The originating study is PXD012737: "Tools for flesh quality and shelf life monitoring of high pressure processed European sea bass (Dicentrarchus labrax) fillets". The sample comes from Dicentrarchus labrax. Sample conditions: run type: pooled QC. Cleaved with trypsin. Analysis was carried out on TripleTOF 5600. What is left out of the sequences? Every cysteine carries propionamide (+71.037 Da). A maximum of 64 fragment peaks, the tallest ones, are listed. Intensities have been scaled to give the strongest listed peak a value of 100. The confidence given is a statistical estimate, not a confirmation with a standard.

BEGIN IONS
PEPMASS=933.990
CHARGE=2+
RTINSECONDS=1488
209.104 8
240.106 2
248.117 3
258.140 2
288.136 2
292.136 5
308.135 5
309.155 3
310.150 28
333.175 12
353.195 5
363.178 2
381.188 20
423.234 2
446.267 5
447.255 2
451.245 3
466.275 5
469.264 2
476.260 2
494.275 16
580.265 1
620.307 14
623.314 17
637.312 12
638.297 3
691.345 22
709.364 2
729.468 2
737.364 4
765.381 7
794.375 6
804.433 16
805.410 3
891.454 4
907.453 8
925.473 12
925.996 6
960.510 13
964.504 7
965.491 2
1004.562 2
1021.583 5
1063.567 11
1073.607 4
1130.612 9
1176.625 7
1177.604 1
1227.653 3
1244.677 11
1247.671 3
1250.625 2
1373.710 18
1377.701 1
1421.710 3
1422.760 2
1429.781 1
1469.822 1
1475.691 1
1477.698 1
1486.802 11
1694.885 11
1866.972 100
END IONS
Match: TAHALENGLGVIACIGEK
Confidence: near certain
Calculated mass: 1865.9669 Da
Explained intensity: 83%
Protein match: Triosephosphate isomerase (tpi1b, A0A8P4KHR7)
Protein's organism: Dicentrarchus labrax
Order taken from the database: T1-A2, G10-V11, G16-K18
Marked peaks:
* 1866.972 = prec
* 310.150 = b_3
* 691.345 = y_6
* 381.188 = b_4
* 1373.710 = y_13
* 623.314 = b_6
* 494.275 = b_5
* 804.433 = y_7
* 620.307 = y_5
* 960.510 = y_9
* 333.175 = y_3
* 925.473 = prec-NH3++
* 1244.677 = y_12
* 1486.802 = y_14
* 1063.567 = b_11
* 1694.885 = y_16
* 1130.612 = y_11
* 907.453 = b_9
* 209.104 = int(AH)
* 1176.625 = b_12
* 794.375 = b_8
* 353.195 = a_4
* 292.136 = b_3-H2O
* 446.267 = y_4
* 466.275 = a_5
* 1073.607 = y_10
* 737.364 = b_7
* 1227.653 = y_12-NH3
* 1247.671 = b_13
* 1421.710 = b_14
* 258.140 = y_2-H2O
* 288.136 = int(CI)
* 363.178 = b_4-H2O
* 476.260 = b_5-H2O
* 709.364 = a_7